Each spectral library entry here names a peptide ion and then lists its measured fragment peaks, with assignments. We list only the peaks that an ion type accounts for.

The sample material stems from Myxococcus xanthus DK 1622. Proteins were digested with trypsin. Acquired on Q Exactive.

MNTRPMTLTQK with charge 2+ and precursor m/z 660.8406
101.0714;0.48 [immonium Q]
104.0532;0.29 [immonium M]
112.0874;0.09 [immonium R-NH3]
129.1025;1.00 [y1-H2O]
130.0862;0.46 [y1-NH3]
147.1126;0.81 [y1]
246.0921;0.09 [b2]
257.1608;0.33 [y2-H2O]
258.1434;0.46 [y2-NH3]
275.1699;0.18 [y2]
376.2202;0.25 [y3]
472.2738;0.11 [y4-NH3]
503.2384;0.21 [b4]
651.8352;0.20 [parent-H2O++]
652.3389;0.24 [parent-NH3++]
818.4346;0.12 [y7]
832.3752;0.27 [b7]
917.4688;0.28 [a8]
945.4713;0.40 [b8]
1018.5130;0.10 [a9]
1028.5015;0.21 [b9-H2O]
1046.5074;0.34 [b9]
1146.5702;0.09 [a10]
1174.5669;0.23 [b10]
Probability correct: 0.99